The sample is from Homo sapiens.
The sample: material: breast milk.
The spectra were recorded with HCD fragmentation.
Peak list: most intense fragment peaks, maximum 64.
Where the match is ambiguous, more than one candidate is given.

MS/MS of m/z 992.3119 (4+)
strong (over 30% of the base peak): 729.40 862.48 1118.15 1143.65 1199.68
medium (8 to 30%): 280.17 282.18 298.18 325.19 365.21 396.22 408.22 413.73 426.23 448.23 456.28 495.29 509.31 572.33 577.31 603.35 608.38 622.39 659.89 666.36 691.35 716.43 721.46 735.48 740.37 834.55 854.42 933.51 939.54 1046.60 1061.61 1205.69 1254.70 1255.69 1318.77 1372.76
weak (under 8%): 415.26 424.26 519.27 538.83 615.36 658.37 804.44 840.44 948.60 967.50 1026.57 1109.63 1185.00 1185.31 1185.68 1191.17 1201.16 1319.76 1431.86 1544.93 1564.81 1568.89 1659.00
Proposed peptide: VPVQALLLNQELLLNPTHQIYPVTQPLAPVHNPISV (very high)
Modifications: none | Chemical formula: C184H297N47O50 | Monoisotopic mass: 3965.2142 Da | Error: +1.1 ppm | Intensity explained: 70% | Cleavages seen: 21 of 35 | Organism: Homo sapiens | Precursor neutral mass: 3965.218 Da | Order taken from the database: V1-Q4, Q10-E11, L14-N15, P16-Q19, P22-V23, T24-Q25, P29-V30, H31-N32, P33-I34, S35-V36
Explained peaks:
| m/z | ion |
|---|---|
| 415.26 | y_4 |
| 666.36 | y_6 |
| 862.48 | y_8 |
| 933.51 | y_9 |
| 1046.60 | y_10 |
| 1143.65 | y_11 |
| 572.33 | y_11 2+ |
| 1372.76 | y_13 |
| 1568.89 | y_15 |
| 424.26 | b_4 |
| 495.29 | b_5 |
| 608.38 | b_6 |
| 721.46 | b_7 |
| 834.55 | b_8 |
| 948.60 | b_9 |
| 1205.69 | b_11 |
| 1318.77 | b_12 |
| 1431.86 | b_13 |
| 1659.00 | b_15 |
| 1061.61 | b_19 2+ |
| 1118.15 | b_20 2+ |
| 1199.68 | b_21 2+ |
| 1254.70 | b_34 3+ |
| 1109.63 | b_20-NH3 2+ |
| 1191.17 | b_21-NH3 2+ |
| 280.17 | internal PVT-H2O |
| 282.18 | internal PLA |
| 298.18 | internal PVT |
| 325.19 | internal PVQ |
| 396.22 | internal PVQA |
| 426.23 | internal LNPT |
| 448.23 | internal PVHN |
| 509.31 | internal PVQAL |
| 577.31 | internal PTHQI |
| 615.36 | internal PLAPVH |
| 622.39 | internal PVQALL |
| 658.37 | internal PVHNPI |
| 740.37 | internal PTHQIY |